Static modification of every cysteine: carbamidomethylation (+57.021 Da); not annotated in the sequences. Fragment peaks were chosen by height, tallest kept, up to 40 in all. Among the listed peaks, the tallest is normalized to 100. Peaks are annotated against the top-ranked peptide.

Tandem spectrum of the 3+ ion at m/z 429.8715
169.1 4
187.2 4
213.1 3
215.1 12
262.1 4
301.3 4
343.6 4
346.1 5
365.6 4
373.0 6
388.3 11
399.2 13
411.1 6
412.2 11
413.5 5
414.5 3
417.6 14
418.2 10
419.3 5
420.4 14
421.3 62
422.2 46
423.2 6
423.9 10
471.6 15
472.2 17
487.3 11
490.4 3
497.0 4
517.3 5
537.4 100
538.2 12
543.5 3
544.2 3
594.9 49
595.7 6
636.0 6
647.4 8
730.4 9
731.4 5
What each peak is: 262.1 (y2 +SR), 301.3 (y5^2 +SHD), 730.4 (y6 +E), 365.6 (y6^2), 471.6 (y8^2 +VI), 537.4 (y9^2 +M), 594.9 (y10^2 +D), 215.1 (b2 +VD), 346.1 (b3 +M), 187.2 (a2), 423.9 (p-H2O^3), 731.4 (y6 iso1)
Suggested sequence: VDMVIESHDSR (confidence 99%)
Modified residues: none | Calculated mass: 1286.5925 Da | From protein: Uncharacterized protein (KP509_21G072300, A0A8T2SBT5) | Residues: 417-427 | Organism: Ceratopteris richardii | Neutral mass: 1286.593 Da | Residues the ladder does not order: V4-I5, S7-D9, S10-R11

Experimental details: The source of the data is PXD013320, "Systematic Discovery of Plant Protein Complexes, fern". Species of origin: Ceratopteris richardii. The sample: run type: fraction series; material: frond extract; extract: native extract, size exclusion chromatography. The digest was prepared with trypsin. Measured on Orbitrap Fusion. Expect fragment mass errors of up to 0.5 m/z.